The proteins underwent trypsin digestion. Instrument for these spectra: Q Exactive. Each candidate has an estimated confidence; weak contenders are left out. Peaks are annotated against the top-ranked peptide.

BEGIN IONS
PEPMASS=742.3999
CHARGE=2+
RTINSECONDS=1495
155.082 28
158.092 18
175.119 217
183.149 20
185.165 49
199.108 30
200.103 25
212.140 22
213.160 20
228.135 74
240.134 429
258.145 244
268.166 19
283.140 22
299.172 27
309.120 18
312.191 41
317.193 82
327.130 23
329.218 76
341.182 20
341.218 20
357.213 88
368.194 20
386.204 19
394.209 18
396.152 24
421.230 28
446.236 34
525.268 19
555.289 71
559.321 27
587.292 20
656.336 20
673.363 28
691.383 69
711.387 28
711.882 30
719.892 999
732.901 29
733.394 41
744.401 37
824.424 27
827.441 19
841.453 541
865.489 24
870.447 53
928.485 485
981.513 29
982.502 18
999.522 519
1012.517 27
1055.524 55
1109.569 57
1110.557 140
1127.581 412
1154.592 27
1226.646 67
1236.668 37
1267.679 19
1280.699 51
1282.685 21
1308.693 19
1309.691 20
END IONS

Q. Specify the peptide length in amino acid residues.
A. 15 amino acid residues.

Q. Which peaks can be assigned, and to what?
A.
158.092,y1-NH3
175.119,y1
185.165,LV-CO internal
200.103,QA internal
213.160,LV internal
228.135,VQ internal
240.134,b3-H2O
258.145,b3
283.140,PAN internal
299.172,VQA internal
317.193,y3
329.218,a4
341.218,LVQ internal
357.213,b4
386.204,VQAS internal
421.230,y8 2+
446.236,y4
525.268,PANLE internal
555.289,y11-H2O 2+
559.321,y5
656.336,y6-NH3
673.363,y6
733.394,precursor-H2O 2+
744.401,y7
824.424,y8-NH3
841.453,y8
928.485,y9
981.513,y10-H2O
982.502,y10-NH3
999.522,y10
1109.569,y11-H2O
1110.557,y11-NH3
1127.581,y11
1226.646,y12

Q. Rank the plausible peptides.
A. GSLVQASPANLEAAR
Conf.: near certain, 99%

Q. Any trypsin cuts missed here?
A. No site was missed.